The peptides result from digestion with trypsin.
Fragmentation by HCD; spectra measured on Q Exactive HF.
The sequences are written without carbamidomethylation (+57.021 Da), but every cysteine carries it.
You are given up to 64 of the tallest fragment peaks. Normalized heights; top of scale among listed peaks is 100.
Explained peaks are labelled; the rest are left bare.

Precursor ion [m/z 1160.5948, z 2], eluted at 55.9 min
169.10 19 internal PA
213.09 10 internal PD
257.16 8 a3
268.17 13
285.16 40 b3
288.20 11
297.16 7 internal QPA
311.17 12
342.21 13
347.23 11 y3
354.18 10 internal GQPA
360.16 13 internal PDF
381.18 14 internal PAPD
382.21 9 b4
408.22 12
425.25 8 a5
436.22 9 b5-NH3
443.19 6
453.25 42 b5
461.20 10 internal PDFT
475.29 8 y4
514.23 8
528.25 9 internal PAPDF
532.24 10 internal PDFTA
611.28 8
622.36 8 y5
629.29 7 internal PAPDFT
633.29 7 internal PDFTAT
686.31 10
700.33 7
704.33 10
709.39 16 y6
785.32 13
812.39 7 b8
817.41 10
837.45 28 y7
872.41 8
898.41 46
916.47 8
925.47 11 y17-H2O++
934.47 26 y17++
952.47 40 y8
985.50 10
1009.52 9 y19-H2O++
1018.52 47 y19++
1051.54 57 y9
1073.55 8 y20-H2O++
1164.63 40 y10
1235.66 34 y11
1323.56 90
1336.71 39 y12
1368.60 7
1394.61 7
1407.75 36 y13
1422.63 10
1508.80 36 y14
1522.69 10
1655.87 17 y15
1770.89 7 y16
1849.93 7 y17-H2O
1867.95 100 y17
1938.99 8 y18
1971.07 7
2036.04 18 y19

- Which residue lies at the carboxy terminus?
  Lysine (K).

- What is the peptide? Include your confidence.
  VGQPAPDFTATAIVDQSFQTVK
Probability correct: 99%
Also possible: none close

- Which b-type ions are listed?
  b3, b4, b5 and b8.